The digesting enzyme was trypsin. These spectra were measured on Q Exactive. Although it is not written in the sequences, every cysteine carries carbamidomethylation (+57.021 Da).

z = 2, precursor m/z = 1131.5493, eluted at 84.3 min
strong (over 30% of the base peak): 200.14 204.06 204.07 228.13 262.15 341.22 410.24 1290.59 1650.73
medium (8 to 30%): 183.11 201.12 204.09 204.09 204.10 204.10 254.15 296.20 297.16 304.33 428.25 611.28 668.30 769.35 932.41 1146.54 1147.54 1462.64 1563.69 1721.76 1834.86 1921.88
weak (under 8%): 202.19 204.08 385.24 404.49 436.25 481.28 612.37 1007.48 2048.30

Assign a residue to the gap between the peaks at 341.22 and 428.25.
The spacing comes out at 87.03. That corresponds to serine (S), residue mass 87.03.

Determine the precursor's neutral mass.
2261.084 Da, from (m/z − 1.00728) × 2.

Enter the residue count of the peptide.
Peptide length = 22 residues.

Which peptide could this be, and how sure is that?
NILSLASTGDGSTLYTGSFDSR [very strong]

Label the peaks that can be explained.
int LS-H2O = 183.11 | a2 = 200.14 | int LS = 201.12 | b2 = 228.13 | y2 = 262.15 | b3 = 341.22 | int LSLA = 385.24 | b4-H2O = 410.24 | b4 = 428.25 | y5 = 611.28 | b6 = 612.37 | y6 = 668.30 | y7 = 769.35 | y8 = 932.41 | y10 = 1146.54 | y10 isotope = 1147.54 | y12 = 1290.59 | y14 = 1462.64 | y15 = 1563.69 | y16 = 1650.73 | y17 = 1721.76 | y18 = 1834.86 | y19 = 1921.88

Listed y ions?
y2, y5, y6, y7, y8, y10, y12, y14, y15, y16, y17, y18 and y19.

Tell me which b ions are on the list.
b2, b3, b4 and b6.

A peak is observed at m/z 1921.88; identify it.
The signal at m/z 1921.88 is annotated y19: the last 19 residues (SLASTGDGSTLYTGSFDSR), charge 1+.